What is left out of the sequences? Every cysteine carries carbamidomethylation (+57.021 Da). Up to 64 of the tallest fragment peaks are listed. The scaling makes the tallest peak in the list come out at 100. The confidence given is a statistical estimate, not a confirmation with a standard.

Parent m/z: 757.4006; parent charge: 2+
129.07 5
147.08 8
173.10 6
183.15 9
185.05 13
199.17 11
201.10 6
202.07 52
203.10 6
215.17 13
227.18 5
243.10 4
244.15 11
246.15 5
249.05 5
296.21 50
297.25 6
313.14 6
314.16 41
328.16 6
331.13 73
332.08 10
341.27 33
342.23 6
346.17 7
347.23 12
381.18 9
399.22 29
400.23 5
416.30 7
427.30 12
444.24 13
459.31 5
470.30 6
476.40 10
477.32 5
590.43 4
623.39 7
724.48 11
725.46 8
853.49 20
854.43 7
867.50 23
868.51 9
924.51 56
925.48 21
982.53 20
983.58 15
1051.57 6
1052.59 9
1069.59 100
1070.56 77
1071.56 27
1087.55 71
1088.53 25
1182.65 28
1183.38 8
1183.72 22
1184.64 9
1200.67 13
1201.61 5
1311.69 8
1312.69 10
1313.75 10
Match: VTLIYGPGNEEPPK (prob. 0.99)
Chemical formula: C69H108N16O22; Error: +2.8 ppm; Backbone bonds with an ion: 9 of 13; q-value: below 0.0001; Measured neutral mass: 1512.787 Da
Peak labels:
| m/z | ion |
|---|---|
| 1087.55 | y10 |
| 924.51 | y9 |
| 296.21 | b3-H2O |
| 314.16 | b3 |
| 341.27 | y3 |
| 1182.65 | y11-H2O |
| 1088.53 | y10 M+1 |
| 867.50 | y8 |
| 925.48 | y9 M+1 |
| 1200.67 | y11 |
| 427.30 | b4 |
| 244.15 | y2 |
| 1313.75 | y12 |
| 868.51 | y8 M+1 |
| 183.15 | b2-H2O |
| 147.08 | y1 |
| 173.10 | a2 |
| 201.10 | b2 |
| 470.30 | y4 |
| 129.07 | y1-H2O |
| 227.18 | y2-NH3 |
| 1201.61 | y11 M+1 |
| 590.43 | b5 |

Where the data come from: The sample under study is from Nitrosopumilus maritimus SCM1. The study asks how growth temperature and iron availability interact to shape iron requirements and iron use efficiency in the marine ammonia-oxidizing archaeon Nitrosopumilus maritimus SCM1. Cultures were grown at 23, 27 and 32 °C under low-iron (250 nM) and high-iron (1.25 µM) conditions, and whole-cell proteomes were compared. Proteolysis was carried out with trypsin. Run on Orbitrap Fusion. Fragment masses are of low resolution, good to about 0.5 m/z.